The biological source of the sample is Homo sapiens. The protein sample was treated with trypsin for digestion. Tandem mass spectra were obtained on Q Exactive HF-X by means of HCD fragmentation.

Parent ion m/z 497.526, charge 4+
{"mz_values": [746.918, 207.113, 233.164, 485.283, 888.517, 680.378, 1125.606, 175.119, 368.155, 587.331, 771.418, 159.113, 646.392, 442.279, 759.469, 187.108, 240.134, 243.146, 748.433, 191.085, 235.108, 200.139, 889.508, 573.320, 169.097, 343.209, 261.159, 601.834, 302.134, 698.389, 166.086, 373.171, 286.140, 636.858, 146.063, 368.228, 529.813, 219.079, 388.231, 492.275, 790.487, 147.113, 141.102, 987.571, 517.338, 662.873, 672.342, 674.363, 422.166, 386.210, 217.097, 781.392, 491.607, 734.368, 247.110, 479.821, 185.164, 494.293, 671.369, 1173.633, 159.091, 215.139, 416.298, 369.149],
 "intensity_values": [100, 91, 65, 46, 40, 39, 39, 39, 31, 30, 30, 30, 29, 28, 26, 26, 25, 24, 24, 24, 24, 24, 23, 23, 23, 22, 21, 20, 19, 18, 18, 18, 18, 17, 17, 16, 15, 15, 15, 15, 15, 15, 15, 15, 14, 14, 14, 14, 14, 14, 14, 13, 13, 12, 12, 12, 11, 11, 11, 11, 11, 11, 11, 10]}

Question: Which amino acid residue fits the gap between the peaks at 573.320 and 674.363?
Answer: The peaks are 101.043 apart, matching threonine (T) with residue mass 101.048.

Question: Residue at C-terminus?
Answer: Residue: arginine (R).

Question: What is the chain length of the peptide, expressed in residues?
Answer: It contains 18 residues.

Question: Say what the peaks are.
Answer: [(175.119, "y1"), (343.209, "y3"), (442.279, "y4"), (573.320, "y5"), (674.363, "y6"), (771.418, "y7"), (386.210, "y7++"), (1125.606, "y10"), (662.873, "y12++"), (698.389, "y13++"), (746.918, "y14++"), (261.159, "b2"), (243.146, "b2-H2O"), (233.164, "a2"), (240.134, "PAA internal"), (368.228, "PAAK internal")]

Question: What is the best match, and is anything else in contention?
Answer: LFSFPAAKPKEPTMVAPR
Posterior probability: 99%
Lower-ranked matches: none found

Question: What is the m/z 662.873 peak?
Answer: At m/z 662.873: y12++, corresponding to the last 12 residues (AKPKEPTMVAPR), charge 2+.

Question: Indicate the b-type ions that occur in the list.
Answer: b2.